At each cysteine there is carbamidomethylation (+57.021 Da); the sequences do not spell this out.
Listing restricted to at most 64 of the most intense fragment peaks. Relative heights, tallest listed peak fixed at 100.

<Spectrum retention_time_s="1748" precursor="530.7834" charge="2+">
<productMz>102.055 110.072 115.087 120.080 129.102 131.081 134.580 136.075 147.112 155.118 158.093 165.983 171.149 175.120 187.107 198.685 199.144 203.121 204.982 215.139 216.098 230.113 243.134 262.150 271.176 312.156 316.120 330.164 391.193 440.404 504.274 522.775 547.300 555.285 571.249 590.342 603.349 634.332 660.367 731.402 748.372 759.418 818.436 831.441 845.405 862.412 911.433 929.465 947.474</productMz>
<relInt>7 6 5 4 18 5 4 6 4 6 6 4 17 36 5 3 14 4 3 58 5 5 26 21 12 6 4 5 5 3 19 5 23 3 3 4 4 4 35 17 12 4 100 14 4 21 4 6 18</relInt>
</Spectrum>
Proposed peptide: LESAGVIESR
Probability: 99%
Competing matches: none in contention
Chemical formula: C44H77N13O17
Monoisotopic mass: 1059.5560 Da
Intensity explained: 62%
Bond coverage: 9 of 9
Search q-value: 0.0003
Source protein: Global transcriptional regulator CodY (codY, A0A9Q3LII0)
Position in protein: 224-233
Residues whose order the peaks leave open: none
What each peak is: imm E (102.055); y(1)-NH3+ (158.093); y(1)+ (175.120); a(2)+ (215.139); SAG internal (216.098); b(2)+ (243.134); y(2)+ (262.150); b(3)-H2O+ (312.156); b(3)+ (330.164); y(3)+ (391.193); y(4)+ (504.274); y(5)+ (603.349); y(6)+ (660.367); y(7)+ (731.402); y(8)+ (818.436); y(9)-H2O+ (929.465); y(9)+ (947.474)

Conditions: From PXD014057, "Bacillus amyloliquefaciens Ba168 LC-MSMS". Sample from Bacillus amyloliquefaciens. Shotgun proteomic profiling of the secreted proteins of the biocontrol strain Bacillus amyloliquefaciens Ba168 to identify antimicrobial proteins active against apple blue mold (Penicillium expansum). A single culture supernatant protein sample was analysed; no comparative groups. Conditions of this sample: strain: Ba168 (CGMCC 6462); material: culture supernatant proteins; medium: inorganic nitrogen medium (glucose, ammonium sulfate); time: 72 h; extract: ammonium sulfate precipitate, tryptic digest. Protease for the digest: trypsin. The measurements were made on Q Exactive.